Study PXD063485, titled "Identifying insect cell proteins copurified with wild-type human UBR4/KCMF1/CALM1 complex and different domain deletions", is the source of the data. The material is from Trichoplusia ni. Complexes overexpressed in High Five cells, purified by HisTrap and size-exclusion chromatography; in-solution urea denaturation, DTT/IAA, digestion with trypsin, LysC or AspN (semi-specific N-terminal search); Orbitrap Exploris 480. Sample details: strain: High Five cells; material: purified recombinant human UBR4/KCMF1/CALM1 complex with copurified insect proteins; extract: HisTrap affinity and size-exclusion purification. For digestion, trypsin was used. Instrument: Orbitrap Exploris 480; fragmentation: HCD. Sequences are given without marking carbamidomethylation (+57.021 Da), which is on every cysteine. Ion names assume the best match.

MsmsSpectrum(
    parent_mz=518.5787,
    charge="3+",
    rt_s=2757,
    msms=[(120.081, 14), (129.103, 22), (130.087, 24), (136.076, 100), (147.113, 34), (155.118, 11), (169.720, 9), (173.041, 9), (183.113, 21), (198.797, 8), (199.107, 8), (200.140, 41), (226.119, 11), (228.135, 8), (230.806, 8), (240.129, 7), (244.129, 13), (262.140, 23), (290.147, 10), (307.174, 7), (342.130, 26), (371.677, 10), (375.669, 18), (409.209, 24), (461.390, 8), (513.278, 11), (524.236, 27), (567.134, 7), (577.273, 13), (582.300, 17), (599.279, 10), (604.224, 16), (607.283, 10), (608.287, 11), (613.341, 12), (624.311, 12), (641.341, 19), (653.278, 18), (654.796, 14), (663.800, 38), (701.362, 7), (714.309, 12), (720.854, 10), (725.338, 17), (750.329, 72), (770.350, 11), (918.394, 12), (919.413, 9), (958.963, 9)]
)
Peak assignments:
- F immonium, 120.081
- y1-18, 129.103
- y1-17, 130.087
- Y immonium, 136.076
- y1, 147.113
- a2, 200.140
- b2, 228.135
- y2-18, 244.129
- y2, 262.140
- PED internal, 342.130
- y6^2, 375.669
- y3, 409.209
- b4, 513.278
- y4, 524.236
- ERQY internal, 577.273
- y9^2, 599.279
- PEDFD internal, 604.224
- a5, 613.341
- b5-17, 624.311
- b5, 641.341
- y5, 653.278
- y10-18^2, 654.796
- y10^2, 663.800
- y6, 750.329
Peptide: NLERQYPEDFDK
Probability: 0.99
Alternatives: none
Mass error: -1.0 ppm; Matched intensity: 70%; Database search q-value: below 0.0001; Protein: HEAT repeat-containing protein 1 (LOC113501109, A0A7E5WB88); Position in protein: 433-444; Neutral mass: 1552.714 Da